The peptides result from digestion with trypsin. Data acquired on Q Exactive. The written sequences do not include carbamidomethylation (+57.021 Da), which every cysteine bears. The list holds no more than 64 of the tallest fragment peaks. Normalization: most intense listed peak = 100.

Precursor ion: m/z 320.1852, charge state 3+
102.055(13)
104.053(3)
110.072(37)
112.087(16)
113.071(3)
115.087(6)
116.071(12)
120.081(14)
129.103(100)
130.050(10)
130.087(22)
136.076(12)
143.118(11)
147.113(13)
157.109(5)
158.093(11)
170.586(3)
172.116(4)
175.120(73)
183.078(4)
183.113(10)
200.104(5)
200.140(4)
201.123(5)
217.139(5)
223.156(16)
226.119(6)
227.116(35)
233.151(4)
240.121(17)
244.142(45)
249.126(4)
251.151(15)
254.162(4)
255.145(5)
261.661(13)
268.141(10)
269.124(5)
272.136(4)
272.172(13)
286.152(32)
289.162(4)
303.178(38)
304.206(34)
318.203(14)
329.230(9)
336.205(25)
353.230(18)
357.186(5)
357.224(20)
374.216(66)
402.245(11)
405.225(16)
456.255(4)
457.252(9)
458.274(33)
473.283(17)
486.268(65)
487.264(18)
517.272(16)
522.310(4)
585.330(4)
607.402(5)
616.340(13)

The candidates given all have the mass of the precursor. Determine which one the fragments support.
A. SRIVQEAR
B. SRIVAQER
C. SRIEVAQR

SRIEVAQR (C).

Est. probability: 0.99
Fragment matches: 175.120 = y_1, 303.178 = y_2, 374.216 = y_3, 473.283 = y_4, 244.142 = b_2, 357.224 = b_3, 486.268 = b_4, 585.330 = b_5, 157.109 = y_1-H2O, 158.093 = y_1-NH3, 286.152 = y_2-NH3, 357.186 = y_3-NH3, 456.255 = y_4-NH3, 227.116 = b_2-NH3, 329.230 = a_3, 458.274 = a_4, 102.055 = imm(E), 112.087 = imm(R-NH3)